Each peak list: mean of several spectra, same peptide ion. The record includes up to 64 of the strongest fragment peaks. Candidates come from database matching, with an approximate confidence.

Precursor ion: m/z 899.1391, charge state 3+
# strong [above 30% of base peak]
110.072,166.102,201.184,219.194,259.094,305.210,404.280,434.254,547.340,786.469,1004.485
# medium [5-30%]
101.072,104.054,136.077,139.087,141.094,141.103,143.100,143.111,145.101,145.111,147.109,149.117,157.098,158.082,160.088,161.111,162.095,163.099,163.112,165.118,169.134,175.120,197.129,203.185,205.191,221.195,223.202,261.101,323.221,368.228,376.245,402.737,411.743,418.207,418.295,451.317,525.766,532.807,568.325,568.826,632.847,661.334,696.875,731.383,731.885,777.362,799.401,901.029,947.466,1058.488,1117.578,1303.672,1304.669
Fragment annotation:
* 101.072 = Q immonium
* 104.054 = M immonium
* 110.072 = H immonium
* 175.120 = y1
* 305.210 = intact tag
* 368.228 = b4++
* 402.737 = b5-H2O++
* 404.280 = b1
* 411.743 = b5++
* 418.207 = y3
* 532.807 = b7++
* 568.325 = b8++
* 568.826 = b8++ 13C
* 632.847 = b9++
* 661.334 = internal PPHSIE
* 696.875 = b10++
* 731.383 = b11-H2O++
* 731.885 = b11-NH3++
* 777.362 = y6
* 947.466 = y8
* 1004.485 = y9
* 1117.578 = y10
* 1303.672 = y12
* 1304.669 = y12 13C
ID: (+304.21)-VPPHSIEAEQSVLGGLMLDNER (confidence 99%)
Mods: an iTRAQ 8-plex tag on the N-terminus; Molecular formula: C109[13C]7H191N32[15N]O38S; Calculated monoisotopic mass: 2694.3954 Da; Share of listed intensity explained: 39%; Source protein: Replicative DNA helicase DnaB (dnaB, P0ACB0); Residues: 26-47; Taxon: Escherichia coli; Order not fixed by the main ion series: P2-H4, I6-E7, S11-V12, G15-L16, M17-D19, N20-E21

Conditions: Organism of origin: Escherichia coli. Fragmented by HCD.